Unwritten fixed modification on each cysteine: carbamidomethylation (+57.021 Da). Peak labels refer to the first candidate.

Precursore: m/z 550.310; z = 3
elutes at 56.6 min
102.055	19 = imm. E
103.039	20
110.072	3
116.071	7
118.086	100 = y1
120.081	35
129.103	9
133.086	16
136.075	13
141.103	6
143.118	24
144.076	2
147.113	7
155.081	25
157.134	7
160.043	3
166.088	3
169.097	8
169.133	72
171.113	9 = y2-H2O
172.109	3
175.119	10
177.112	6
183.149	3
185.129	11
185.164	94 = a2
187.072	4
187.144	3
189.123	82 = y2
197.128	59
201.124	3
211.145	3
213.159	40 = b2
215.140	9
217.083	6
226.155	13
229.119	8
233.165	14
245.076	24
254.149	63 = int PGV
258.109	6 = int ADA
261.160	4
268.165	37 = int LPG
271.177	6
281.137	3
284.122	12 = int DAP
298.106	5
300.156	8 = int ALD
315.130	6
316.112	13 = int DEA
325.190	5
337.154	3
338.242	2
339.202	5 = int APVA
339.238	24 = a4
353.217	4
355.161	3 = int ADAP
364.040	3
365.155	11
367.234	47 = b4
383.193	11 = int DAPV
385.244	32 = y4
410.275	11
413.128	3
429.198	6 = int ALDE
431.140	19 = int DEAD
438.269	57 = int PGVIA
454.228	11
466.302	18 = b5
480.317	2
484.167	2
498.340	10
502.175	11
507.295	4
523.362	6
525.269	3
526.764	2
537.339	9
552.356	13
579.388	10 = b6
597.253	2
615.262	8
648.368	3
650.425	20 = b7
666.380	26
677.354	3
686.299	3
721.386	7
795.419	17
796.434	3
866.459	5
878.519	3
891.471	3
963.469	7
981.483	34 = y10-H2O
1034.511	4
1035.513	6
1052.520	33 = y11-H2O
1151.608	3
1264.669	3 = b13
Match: VLPGVIALDEADAPVAV (0.99)
PTMs: none
Formula: C75H125N17O24
Monoisotopic mass: 1647.9083 Da
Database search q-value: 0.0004

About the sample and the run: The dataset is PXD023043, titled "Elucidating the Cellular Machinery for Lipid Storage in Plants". The origin of the sample is Nicotiana benthamiana. Recorded for this sample: material: leaf GFP affinity capture eluate; extract: GFP-Trap pull-down, in-gel trypsin digest. The proteins were cleaved with trypsin. The mass spectrometer was Q Exactive.